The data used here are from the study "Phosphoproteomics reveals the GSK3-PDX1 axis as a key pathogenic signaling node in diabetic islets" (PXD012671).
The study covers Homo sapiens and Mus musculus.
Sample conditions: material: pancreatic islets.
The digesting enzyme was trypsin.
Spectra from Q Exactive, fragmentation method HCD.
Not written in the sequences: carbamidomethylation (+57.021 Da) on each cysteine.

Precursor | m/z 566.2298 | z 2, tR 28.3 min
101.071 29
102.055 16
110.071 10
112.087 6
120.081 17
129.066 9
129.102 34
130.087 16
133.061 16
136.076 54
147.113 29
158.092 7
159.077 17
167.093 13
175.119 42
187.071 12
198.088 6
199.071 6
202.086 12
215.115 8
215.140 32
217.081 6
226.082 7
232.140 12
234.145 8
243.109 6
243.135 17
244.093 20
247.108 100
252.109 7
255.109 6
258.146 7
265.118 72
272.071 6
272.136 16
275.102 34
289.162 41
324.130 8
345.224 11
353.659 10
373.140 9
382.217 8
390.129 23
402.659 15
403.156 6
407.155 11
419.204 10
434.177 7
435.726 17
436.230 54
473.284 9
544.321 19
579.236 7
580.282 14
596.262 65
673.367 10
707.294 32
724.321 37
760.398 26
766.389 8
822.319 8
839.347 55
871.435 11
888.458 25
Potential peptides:
1. EYDQCFNR, 99%
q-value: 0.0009; Measured neutral mass: 1130.445 Da
Peak identities:
| m/z | ion |
|---|---|
| 265.118 | a2 |
| 596.262 | y4 |
| 839.347 | y6 |
| 136.076 | imm(Y) |
| 436.230 | y3 |
| 175.119 | y1 |
| 289.162 | y2 |
| 724.321 | y5 |
| 275.102 | b2-H2O |
| 707.294 | y5-NH3 |
| 101.071 | imm(Q) |
| 390.129 | b3-H2O |
| 244.093 | internal-DQ |
| 120.081 | imm(F) |
| 102.055 | a1 |
| 272.136 | y2-NH3 |
| 407.155 | internal-YDQ |
| 419.204 | y3-NH3 |
| 822.319 | y6-NH3 |
| 579.236 | y4-NH3 |
| 158.092 | y1-NH3 |
| 112.087 | imm(R-NH3) |